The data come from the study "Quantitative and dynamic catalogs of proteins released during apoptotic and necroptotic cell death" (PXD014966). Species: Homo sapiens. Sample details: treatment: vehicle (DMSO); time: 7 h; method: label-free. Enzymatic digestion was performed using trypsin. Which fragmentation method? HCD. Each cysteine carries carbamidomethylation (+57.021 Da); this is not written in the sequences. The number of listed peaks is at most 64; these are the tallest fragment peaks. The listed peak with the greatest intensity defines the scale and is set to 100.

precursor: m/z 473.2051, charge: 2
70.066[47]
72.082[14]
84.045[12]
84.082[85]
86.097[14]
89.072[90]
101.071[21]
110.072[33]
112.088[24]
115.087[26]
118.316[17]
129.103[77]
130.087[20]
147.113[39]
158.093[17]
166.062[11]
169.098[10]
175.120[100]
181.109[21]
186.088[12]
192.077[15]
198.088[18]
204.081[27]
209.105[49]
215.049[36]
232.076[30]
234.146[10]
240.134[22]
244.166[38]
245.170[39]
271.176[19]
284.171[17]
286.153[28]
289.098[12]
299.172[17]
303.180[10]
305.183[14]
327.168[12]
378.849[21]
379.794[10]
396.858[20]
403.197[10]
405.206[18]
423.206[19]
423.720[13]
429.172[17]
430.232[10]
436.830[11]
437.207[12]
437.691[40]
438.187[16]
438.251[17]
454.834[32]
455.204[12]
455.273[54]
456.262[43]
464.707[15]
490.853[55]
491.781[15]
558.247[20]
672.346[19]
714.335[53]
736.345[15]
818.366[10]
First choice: ACGVNCHK
Confidence in the match: high
Other contenders: none
Calculated mass: 944.3957 Da
Explained intensity: 29%
Bond coverage: 6 of 7
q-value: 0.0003
Measured neutral mass: 944.396 Da
Stretches of unproven order: N5-C6
Fragment assignments: y1 147.113 | y2 284.171 | y4 558.247 | y6 714.335 | y7(2+) 437.691 | b2 232.076 | b3 289.098 | y1-18 129.103 | y1-17 130.087 | y7-17(2+) 429.172 | a2 204.081 | V immonium 72.082 | K-17 immonium 84.082 | H immonium 110.072